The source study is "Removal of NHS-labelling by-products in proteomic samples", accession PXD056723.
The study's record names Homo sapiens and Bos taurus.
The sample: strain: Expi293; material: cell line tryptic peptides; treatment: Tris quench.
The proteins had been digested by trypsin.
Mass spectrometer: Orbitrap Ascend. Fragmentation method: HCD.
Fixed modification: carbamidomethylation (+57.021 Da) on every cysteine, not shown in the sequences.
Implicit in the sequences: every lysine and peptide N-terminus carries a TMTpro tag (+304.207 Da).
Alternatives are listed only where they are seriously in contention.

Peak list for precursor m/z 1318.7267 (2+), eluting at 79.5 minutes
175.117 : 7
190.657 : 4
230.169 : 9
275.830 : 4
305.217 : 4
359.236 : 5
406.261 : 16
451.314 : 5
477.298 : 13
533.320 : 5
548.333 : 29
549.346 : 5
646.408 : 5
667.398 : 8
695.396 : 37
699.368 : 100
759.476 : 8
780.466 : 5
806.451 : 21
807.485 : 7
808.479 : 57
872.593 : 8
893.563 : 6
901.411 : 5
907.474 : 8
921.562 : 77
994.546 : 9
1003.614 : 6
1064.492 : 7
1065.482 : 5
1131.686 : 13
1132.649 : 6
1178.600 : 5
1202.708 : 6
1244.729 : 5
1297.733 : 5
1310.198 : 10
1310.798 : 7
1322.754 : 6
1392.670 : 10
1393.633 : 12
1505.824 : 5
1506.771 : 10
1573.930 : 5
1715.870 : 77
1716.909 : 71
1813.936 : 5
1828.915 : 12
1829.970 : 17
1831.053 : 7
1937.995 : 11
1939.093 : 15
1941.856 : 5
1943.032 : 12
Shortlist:
  TAAFLLPILSQIYSDGPGEALR	99%
Mods: only the fixed ones
Formula: C115[13C]7H195N27[15N]2O35
Calculated mass: 2635.4546 Da
Mass error: -6.0 ppm
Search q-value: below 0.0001
Precursor neutral mass: 2635.439 Da
Stretches of unproven order: P7-I8, S10-I12, S14-D15, G16-E19, A20-L21
What each peak is: y1 = 175.117; y3 = 359.236; y7 = 699.368; y9 = 901.411; y10 = 1064.492; y13 = 1392.670; y16 = 1715.870; b1 = 406.261; b2 = 477.298; b3 = 548.333; b4 = 695.396; b5 = 808.479; b6 = 921.562; b8 = 1131.686; a4 = 667.398; a6 = 893.563; precursor-NH3++ = 1310.198